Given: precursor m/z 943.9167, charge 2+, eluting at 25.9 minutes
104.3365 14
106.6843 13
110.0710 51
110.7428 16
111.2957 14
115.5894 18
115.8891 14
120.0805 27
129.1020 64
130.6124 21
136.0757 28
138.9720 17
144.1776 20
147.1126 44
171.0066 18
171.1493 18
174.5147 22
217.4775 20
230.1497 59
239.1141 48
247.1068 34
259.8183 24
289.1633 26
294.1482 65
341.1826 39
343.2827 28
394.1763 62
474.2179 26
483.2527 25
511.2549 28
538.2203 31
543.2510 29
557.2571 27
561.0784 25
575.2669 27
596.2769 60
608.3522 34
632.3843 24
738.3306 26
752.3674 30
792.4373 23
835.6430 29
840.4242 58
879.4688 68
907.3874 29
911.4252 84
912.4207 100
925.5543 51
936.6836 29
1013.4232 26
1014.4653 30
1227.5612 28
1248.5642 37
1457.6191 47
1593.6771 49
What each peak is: 110.0710 Imm-H, 120.0805 Imm-F, 129.1020 y1-H2O, 136.0757 Imm-Y, 147.1126 y1, 230.1497 b2, 294.1482 y2, 474.2179 y4-CH4SO, 538.2203 y4, 543.2510 b10++, 575.2669 y5-CH4SO, 596.2769 b5, 738.3306 y6-CH4SO, 752.3674 b7, 1014.4653 b9, 1248.5642 b11, 1593.6771 b14
Match: KTHNDGVFDAYTDEM[Oxidation]K
How sure: high
Chemical formula: C80H119N21O30S
Theoretical neutral mass: 1885.8152 Da
Matched intensity: 36%
Bond coverage: 9 of 15
Source protein: Formate acetyltransferase (pflB, A0A2D3N9C5)
Residues: 139-154
Neutral mass: 1885.819 Da
Stretches of unproven order: K1-T2, H3-D5, G6-V7, F8-D9, D13-E14

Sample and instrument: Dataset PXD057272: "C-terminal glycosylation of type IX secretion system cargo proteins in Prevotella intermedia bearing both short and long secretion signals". The sample derives from Prevotella intermedia ATCC 25611 = DSM 20706. Sample details: strain: ATCC 25611; medium: brain-heart infusion and tryptic soy broth with hemin, vitamin K and cysteine; time: 24 h growth. The protein sample was treated with trypsin for digestion. MS instrument: Orbitrap Fusion Lumos.